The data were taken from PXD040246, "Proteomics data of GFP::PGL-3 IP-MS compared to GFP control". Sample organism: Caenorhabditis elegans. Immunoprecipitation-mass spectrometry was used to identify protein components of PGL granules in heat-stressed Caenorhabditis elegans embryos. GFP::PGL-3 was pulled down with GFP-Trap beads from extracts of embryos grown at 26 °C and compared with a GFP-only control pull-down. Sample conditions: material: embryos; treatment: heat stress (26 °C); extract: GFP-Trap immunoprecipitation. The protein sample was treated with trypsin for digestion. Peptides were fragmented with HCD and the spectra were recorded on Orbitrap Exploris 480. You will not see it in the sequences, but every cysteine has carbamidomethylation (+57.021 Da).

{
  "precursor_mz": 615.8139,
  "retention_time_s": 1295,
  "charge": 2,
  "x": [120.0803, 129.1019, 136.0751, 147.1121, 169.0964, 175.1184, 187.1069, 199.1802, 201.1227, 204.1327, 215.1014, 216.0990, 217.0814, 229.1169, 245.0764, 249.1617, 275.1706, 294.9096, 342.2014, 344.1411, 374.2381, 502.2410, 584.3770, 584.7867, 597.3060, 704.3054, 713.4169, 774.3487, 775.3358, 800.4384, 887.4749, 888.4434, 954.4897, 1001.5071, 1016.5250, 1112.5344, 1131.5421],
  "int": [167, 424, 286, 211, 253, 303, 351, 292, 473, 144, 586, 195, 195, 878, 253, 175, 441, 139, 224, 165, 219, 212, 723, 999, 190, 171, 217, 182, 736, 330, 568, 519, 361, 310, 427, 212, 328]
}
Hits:
- VDESSEPLVAGK (high, 99%)
Modified residues: none
Monoisotopic mass: 1229.6139 Da
Mass error: -0.6 ppm
Bond coverage: 10 of 11
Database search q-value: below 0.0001
Protein's organism: Caenorhabditis elegans
Order not shown by the fragments: P7-L8
Peaks accounted for:
129.1019,y1-18
147.1121,y1
187.1069,a2
204.1327,y2
215.1014,b2
275.1706,y3
344.1411,b3
374.2381,y4
584.3770,y6
713.4169,y7
800.4384,y8
887.4749,y9
1016.5250,y10
1131.5421,y11